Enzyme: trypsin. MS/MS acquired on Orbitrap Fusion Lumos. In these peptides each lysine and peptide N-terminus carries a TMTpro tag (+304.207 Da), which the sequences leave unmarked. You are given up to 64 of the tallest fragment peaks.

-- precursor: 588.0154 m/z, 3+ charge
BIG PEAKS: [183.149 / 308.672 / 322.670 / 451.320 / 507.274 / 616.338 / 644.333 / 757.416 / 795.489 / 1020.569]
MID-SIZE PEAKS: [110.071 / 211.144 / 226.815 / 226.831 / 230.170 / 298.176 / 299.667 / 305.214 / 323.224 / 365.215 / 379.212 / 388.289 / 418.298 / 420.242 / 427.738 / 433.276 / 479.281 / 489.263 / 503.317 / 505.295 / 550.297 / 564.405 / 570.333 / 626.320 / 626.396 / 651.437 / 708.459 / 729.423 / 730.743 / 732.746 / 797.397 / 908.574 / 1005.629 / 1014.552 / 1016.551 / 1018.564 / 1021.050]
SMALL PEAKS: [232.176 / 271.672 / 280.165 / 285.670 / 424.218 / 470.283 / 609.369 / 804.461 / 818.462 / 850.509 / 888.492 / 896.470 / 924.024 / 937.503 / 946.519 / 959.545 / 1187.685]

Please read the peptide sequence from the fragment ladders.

The precursor is at m/z 588.0154, its charge is 3+, and its neutral mass is 1761.024 Da.

y ladder, read from the C-terminal end, beginning with water plus a proton (19.018):
y1 451.320: +432.302 = K(+304.21)
y2 564.405: +113.085 = L/I
y3 651.437: +87.032 = S
y4 708.459: +57.022 = G
y5 795.489: +87.030 = S
y6 908.574: +113.085 = L/I
y7 1005.629: +97.055 = P
How far from the last y ion to MH+? 756.40 = residues left unassigned

In the b series, reading runs from the N-terminus and begins at a proton (1.007):
b1 420.242: +419.235 = D with the terminal +304.21
b2 507.274: +87.032 = S
b3 644.333: +137.059 = H
b4 757.416: +113.083 = L/I

We match the spectrum to DSHLPISGSIK, calculated mass 1761.028 Da. Telling L from I takes more than these masses.

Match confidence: 99%
Assignments: 110.071: imm H | 183.149: LP-CO internal | 211.144: LP internal | 280.165: PIS-H2O internal | 298.176: PIS internal | 305.214: whole tag | 322.670: b3++ | 379.212: b4++ | 420.242: b1 | 427.738: b5++ | 451.320: y1 | 479.281: a2 | 489.263: b2-H2O | 503.317: y7++ | 507.274: b2 | 564.405: y2 | 616.338: a3 | 626.320: b3-H2O | 644.333: b3 | 651.437: y3 | 708.459: y4 | 729.423: a4 | 757.416: b4 | 795.489: y5 | 908.574: y6 | 1005.629: y7